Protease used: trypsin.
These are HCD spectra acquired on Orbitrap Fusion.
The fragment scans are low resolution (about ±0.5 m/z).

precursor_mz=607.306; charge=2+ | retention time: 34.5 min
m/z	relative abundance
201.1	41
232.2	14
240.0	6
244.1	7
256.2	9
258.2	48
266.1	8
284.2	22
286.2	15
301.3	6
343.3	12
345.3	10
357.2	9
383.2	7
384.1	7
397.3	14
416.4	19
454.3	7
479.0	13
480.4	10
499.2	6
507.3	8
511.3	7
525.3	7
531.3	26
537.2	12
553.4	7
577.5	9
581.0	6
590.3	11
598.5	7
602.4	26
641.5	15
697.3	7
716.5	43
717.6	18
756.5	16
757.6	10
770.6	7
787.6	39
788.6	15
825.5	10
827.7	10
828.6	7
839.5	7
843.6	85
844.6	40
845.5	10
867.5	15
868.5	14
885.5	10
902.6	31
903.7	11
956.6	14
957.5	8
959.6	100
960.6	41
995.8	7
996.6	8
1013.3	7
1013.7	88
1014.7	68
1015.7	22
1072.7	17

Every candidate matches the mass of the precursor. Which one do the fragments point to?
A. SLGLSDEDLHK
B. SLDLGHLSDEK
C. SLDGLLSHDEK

Option A: SLGLSDEDLHK. Number of matched b and y ions: 11 for A, 3 for B and 3 for C.

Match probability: 99%
Peaks accounted for:
| m/z | ion |
|---|---|
| 1013.7 | y9 |
| 843.6 | y7 |
| 1014.7 | y9 isotope |
| 258.2 | b3 |
| 201.1 | b2 |
| 844.6 | y7 isotope |
| 284.2 | y2 |
| 756.5 | y6 |
| 641.5 | y5 |
| 397.3 | y3 |
| 956.6 | y8 |
| 479.0 | y8^2 |
| 343.3 | a4 |
| 825.5 | y7-H2O |
| 507.3 | y9^2 |
| 996.6 | y9-NH3 |
| 957.5 | y8 isotope |
| 598.5 | p-H2O^2 |
| 995.8 | y9-H2O |